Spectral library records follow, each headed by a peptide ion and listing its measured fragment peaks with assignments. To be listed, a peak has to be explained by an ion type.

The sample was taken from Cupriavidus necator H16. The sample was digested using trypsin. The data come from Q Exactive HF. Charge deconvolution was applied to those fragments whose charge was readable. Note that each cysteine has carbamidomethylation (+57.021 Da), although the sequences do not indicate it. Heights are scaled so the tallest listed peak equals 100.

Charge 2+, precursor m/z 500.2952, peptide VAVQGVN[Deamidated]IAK
101.071 14 immonium Q
129.102 25 y1-H2O+
130.087 14 y1-NH3+
143.118 97 a2+
147.113 21 y1+
157.097 5 GV internal
171.113 100 b2+
200.141 7 y2-H2O+
201.124 9 y2-NH3+
218.151 24 y2+
228.135 20 VQ internal
270.180 7 b3+
272.124 10 GVN[Deamidated] internal
285.156 7 VQG internal
331.234 13 y3+
400.182 4 QGVN[Deamidated] internal
428.248 3 y4-H2O+
446.261 11 y4+
602.352 44 y6+
713.387 26 y7-NH3+
730.410 11 y7+
829.483 20 y8+
900.519 11 y9+
Match confidence: very strong

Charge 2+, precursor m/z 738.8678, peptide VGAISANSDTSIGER
129.067 5 GA internal
129.102 7 a2+
157.097 73 b2+
157.134 23 AI-CO internal
175.119 21 y1+
183.113 23 IS-H2O internal
185.130 5 AI internal
201.124 5 IS internal
228.134 100 b3+
361.182 14 y3+
662.345 15 y6+
777.371 9 y7+
864.401 13 y8+
978.447 30 y9+
1049.487 24 y10+
1136.514 81 y11+
Match confidence: very strong

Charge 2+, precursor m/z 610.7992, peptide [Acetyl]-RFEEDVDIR
112.087 4 immonium R-NH3
120.081 5 immonium F
158.092 5 y1-NH3+
175.119 23 y1+
199.120 2 b1+
271.177 6 y2-NH3+
288.203 100 y2+
502.299 4 y4+
702.279 1 b5-NH3+
719.301 8 b5+
746.372 3 y6+
916.370 2 b7-NH3+
933.396 33 b7+
1022.475 2 y8+
Match confidence: strong

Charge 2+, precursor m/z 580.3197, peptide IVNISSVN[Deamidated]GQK
129.103 31 y1-H2O+
130.086 6 y1-NH3+
147.112 10 y1+
185.165 100 a2+
200.140 38 NI-CO internal
213.160 38 b2+
214.118 13 VN internal
228.134 13 NI internal
275.169 7 y2+
327.205 29 b3+
332.192 24 y3+
447.219 32 y4+
546.285 9 y5+
633.318 5 y6+
720.350 27 y7+
947.471 18 y9+
Match confidence: very strong